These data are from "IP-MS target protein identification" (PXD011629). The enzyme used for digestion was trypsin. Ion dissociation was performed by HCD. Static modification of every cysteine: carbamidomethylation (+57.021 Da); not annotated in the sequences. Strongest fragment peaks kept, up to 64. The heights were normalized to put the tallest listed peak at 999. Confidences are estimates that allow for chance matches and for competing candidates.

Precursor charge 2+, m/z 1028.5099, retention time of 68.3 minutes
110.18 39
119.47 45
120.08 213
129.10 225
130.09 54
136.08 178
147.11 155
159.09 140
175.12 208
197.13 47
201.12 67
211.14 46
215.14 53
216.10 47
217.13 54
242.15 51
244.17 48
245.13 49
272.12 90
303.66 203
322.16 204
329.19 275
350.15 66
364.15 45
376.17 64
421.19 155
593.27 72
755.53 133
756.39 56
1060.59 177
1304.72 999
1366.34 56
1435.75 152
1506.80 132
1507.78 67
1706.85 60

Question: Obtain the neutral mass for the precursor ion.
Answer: Taking the proton mass 1.00728 off the m/z and then multiplying by 2 gives 2055.005 Da.

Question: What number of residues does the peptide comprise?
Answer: The peptide has 17 residues.

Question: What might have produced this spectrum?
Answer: WYAEAMPFPLNFFLPGR
P(correct): 99%
Lower-ranked matches: n/a

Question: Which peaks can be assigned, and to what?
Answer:
y11	1304.72
y3	329.19
F immonium	120.08
y1	175.12
a2	322.16
Y immonium	136.08
y9	1060.59
b3	421.19
y12	1435.75
W immonium	159.09
y13	1506.80
internal AEA	272.12
b2	350.15
internal MPF	376.17
internal PF-CO	217.13
internal PF	245.13
internal PL	211.14
internal YAE	364.15

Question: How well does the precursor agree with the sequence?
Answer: The theoretical m/z is 1028.5111, which gives an error of -1.2 ppm.

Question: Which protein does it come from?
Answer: Metaxin-1 (MTX1, Q13505, Homo sapiens), residues 275 to 291.

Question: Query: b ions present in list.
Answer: b2 and b3.